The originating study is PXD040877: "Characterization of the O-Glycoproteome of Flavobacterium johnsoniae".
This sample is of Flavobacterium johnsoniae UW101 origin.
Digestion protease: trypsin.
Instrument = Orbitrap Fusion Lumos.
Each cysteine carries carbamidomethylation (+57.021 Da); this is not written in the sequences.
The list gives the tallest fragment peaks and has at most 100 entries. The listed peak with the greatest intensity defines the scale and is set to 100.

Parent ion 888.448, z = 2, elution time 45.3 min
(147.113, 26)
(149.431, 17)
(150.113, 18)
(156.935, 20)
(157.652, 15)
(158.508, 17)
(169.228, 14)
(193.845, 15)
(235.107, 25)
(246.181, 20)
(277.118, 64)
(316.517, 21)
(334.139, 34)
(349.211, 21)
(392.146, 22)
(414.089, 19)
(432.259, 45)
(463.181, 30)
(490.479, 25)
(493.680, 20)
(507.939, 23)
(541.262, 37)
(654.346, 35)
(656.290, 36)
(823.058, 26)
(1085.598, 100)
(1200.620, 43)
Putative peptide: ADFELDPSADAVIWVK (confidence 0.90)
Calculated mass: 1774.8778 Da | Matched intensity: 45% | Protein match: Nucleotidyl transferase (Fjoh_1064, A5FL23) | Location: 118-133 | Species: Flavobacterium johnsoniae | Neutral mass: 1774.881 Da | Order taken from the database: A1-F3, P7-I13
Marked peaks: y1 at 147.113, y2 at 246.181, b3 at 334.139, internal DFE at 392.146, y3 at 432.259, b4 at 463.181, internal PSADAV at 541.262, y10 at 1085.598, y11 at 1200.620